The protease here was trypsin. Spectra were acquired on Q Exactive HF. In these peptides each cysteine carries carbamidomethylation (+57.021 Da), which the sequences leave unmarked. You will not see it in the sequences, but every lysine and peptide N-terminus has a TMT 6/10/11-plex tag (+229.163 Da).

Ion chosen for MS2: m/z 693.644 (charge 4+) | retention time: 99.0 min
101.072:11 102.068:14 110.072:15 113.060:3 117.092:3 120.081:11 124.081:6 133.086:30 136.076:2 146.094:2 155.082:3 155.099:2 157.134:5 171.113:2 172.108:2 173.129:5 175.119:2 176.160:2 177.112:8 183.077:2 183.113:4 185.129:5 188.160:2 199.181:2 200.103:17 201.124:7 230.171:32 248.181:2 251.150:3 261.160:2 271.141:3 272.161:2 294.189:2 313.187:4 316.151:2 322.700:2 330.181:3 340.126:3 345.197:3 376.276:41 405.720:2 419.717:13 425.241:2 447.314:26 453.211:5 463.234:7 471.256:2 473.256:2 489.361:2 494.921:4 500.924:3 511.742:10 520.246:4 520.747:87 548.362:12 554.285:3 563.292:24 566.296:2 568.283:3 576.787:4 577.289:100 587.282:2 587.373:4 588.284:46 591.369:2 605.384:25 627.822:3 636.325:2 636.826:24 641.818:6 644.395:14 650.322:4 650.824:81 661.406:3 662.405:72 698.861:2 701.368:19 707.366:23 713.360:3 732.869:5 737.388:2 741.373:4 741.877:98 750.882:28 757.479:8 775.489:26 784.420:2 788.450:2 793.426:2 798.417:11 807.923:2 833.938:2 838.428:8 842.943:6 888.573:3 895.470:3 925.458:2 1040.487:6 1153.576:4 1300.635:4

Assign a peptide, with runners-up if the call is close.
DGADIHSDLFISIAQAILGGTAK [0.99]

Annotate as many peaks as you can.
imm Q 101.072, imm H 110.072, imm F 120.081, internal-IA-CO 157.134, internal-LG 171.113, internal-AQ-CO 172.108, internal-IS-CO 173.129, internal-IS-H2O 183.113, internal-IA 185.129, internal-AQ 200.103, internal-IS 201.124, whole tag 230.171, internal-IH 251.150, internal-LF 261.160, internal-AQA 271.141, internal-SIA 272.161, y4-H2O++ 294.189, internal-IAQ 313.187, internal-SDL 316.151, y5-H2O++ 322.700, internal-HSD 340.126, b1+ 345.197, y1+ 376.276, b6++ 419.717, y2+ 447.314, internal-DIHS 453.211, b7++ 463.234, b3+ 473.256, b8-H2O++ 511.742, b8++ 520.747, y3+ 548.362, b9-H2O++ 568.283, b9++ 577.289, y4-H2O+ 587.373, b4+ 588.284, y4+ 605.384, b10-H2O++ 641.818, y5-H2O+ 644.395, b10++ 650.824, y5+ 662.405, b5+ 701.368, b11++ 707.366, b12-H2O++ 741.877, b12++ 750.882, y6-H2O+ 757.479, y6+ 775.489, b13-H2O++ 798.417, b14-H2O++ 833.938, b6+ 838.428, b14++ 842.943, y7+ 888.573, b7+ 925.458, b8+ 1040.487, b9+ 1153.576, b10+ 1300.635

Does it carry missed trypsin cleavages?
Missed cleavages: none.

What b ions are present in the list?
b1, b3, b4, b5, b6, b7, b8, b9, b10, b11, b12 and b14.

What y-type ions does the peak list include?
y1, y2, y3, y4, y5, y6 and y7.